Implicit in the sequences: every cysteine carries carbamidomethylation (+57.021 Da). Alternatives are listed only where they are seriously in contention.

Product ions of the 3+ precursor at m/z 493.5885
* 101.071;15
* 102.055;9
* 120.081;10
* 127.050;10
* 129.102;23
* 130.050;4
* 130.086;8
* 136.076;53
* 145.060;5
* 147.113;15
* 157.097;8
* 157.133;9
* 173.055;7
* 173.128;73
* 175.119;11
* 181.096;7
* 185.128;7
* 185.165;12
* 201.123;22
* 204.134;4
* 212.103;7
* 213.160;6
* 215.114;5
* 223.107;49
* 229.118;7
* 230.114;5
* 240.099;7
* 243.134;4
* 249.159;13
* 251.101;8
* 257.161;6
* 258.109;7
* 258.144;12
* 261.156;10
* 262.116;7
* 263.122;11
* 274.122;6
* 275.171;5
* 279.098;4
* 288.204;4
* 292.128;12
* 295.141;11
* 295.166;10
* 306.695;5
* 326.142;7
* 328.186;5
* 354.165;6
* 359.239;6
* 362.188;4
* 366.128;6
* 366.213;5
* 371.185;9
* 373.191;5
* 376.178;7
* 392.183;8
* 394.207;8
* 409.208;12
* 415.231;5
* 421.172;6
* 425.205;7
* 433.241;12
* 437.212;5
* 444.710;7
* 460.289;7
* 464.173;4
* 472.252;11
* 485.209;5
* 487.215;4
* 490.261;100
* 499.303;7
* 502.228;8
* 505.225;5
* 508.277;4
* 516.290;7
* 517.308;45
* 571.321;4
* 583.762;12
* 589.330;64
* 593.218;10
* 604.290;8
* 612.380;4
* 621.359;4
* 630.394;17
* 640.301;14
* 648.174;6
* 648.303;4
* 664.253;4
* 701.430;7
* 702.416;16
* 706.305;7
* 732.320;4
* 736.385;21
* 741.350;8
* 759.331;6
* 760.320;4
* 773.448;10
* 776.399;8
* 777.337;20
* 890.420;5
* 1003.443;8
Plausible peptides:
1. GDYQELAIVGGTQK (confident)
Formula: C64H103N17O23
Observed mass: 1477.744 Da
Interpreted peaks:
y1: 147.113
y2: 275.171
y4: 433.241
y5: 490.261
y6: 589.330
y6^2: 295.166
y7: 702.416
y8: 773.448
b2: 173.055
b4: 464.173
b5: 593.218
b6: 706.305
b7: 777.337
b8: 890.420
y1-18: 129.102
y1-17: 130.086
y2-18: 257.161
y2-17: 258.144
y4-18: 415.231
y5-18: 472.252
y6-18: 571.321
b7-18: 759.331
b7-17: 760.320
a2: 145.060
internal YQE: 421.172
imm Q: 101.071
imm E: 102.055
imm Y: 136.076

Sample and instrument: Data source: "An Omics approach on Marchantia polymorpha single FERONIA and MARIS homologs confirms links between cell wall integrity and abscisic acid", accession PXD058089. The sample comes from Marchantia polymorpha. The sample: run type: fraction series; material: thallus with rhizoids; pooled conditions: Tak-1, Tak-2, Mpfer-1, Mpmri-1; extract: strong cation exchange fractionation; fraction: SCX fraction 5. Enzyme: trypsin. Run on Q Exactive Plus, fragmented with HCD.